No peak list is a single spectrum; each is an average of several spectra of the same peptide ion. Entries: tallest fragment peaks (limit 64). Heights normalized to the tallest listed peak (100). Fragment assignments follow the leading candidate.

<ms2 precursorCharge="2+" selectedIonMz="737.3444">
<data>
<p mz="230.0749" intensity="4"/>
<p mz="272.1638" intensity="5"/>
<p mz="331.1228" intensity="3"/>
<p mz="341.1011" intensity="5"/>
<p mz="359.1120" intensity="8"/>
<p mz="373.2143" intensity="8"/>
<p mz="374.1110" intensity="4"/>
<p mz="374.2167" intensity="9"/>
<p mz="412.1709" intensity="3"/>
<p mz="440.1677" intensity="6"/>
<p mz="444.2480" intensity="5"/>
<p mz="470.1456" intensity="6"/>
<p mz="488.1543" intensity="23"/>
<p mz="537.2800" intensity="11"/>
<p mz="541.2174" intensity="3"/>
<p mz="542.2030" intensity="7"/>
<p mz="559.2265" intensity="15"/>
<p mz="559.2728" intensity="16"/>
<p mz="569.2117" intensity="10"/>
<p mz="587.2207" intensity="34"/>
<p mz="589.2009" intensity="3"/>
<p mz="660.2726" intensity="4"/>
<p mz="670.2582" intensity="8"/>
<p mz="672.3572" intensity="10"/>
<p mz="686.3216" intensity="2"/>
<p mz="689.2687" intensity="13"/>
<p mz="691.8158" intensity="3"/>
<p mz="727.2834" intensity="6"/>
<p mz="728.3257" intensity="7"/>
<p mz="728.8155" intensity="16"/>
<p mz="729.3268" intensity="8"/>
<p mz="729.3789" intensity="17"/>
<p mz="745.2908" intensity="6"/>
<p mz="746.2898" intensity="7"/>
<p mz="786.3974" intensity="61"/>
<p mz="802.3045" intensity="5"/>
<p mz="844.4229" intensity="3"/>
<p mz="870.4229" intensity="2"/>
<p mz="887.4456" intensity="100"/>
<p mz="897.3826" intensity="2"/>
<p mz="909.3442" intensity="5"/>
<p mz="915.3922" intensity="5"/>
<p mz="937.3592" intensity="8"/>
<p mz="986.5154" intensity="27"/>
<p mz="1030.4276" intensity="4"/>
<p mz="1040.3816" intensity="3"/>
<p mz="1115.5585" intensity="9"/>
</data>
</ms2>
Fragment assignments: 272.1638 -> y_2 +PR, 373.2143 -> y_3 +T, 444.2480 -> y_4 +A, 559.2728 -> y_5 +D, 672.3572 -> y_6 +L, 729.3789 -> y_7 +G, 786.3974 -> y_8 +G, 887.4456 -> y_9 +T, 986.5154 -> y_10 +V, 1115.5585 -> y_11 +E, 230.0749 -> b_3 +GGD, 359.1120 -> b_4 +E, 488.1543 -> b_5 +E, 587.2207 -> b_6 +V, 745.2908 -> b_8 +TG, 802.3045 -> b_9 +G, 915.3922 -> b_10 +L, 1030.4276 -> b_11 +D, 870.4229 -> y_9-NH3, 341.1011 -> b_4-H2O, 470.1456 -> b_5-H2O, 569.2117 -> b_6-H2O, 670.2582 -> b_7-H2O, 727.2834 -> b_8-H2O, 897.3826 -> b_10-H2O, 331.1228 -> a_4, 559.2265 -> a_6, 728.3257 -> prec-H2O++, 728.8155 -> prec-NH3++, 374.1110 -> int DEE, 729.3268 -> prec-NH3++ 13C
Likeliest peptide: GGDEEVTGGLDATPR
Certainty: secure
Other candidates: none close
Modified residues: none; Calculated monoisotopic mass: 1472.6743 Da; Matched intensity: 83%; Cleavages seen: 11 of 14; Order taken from the database: G1-D3, P14-R15

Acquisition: Sample origin: Zea mays. Acquired with CID fragmentation.